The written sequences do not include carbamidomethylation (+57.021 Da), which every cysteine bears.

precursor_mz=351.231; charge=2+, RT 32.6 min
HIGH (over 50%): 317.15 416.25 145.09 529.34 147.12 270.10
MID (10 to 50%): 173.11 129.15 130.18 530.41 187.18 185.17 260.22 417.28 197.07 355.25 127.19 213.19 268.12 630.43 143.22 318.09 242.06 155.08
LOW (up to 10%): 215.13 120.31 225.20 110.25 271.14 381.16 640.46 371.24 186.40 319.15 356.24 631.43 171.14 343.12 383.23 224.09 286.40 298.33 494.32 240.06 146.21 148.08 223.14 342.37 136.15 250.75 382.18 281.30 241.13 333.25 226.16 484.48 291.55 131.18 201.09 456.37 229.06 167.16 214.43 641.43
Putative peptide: ATLVGLK
Confidence in the match: confident
Formula: C32H60N8O9
Monoisotopic mass: 700.4483 Da
Share of listed intensity explained: 58%
Backbone bonds with an ion: 6 of 6
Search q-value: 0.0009
Observed mass: 700.447 Da
Fragment annotation: 147.12 is y1+ +K; 260.22 is y2+ +L; 317.15 is y3+ +G; 416.25 is y4+ +V; 529.34 is y5+ +L; 630.43 is y6+ +T; 173.11 is b2+ +AT; 129.15 is y1-H2O+; 155.08 is b2-H2O+; 268.12 is b3-H2O+; 145.09 is a2+; 417.28 is y4+ iso1; 530.41 is y5+ iso1; 631.43 is y6+ iso1

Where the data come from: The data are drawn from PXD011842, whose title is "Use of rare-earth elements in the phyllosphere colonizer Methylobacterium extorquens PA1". The sample analysed here came from Methylorubrum extorquens PA1. The sample: strain: PA1; material: bacterial cells; setting: in planta (Arabidopsis thaliana phyllosphere). Proteolysis was carried out with trypsin. The fragmentation method was HCD, and the measurements were made on Orbitrap Fusion. Fragment m/z values are accurate only to about 0.5.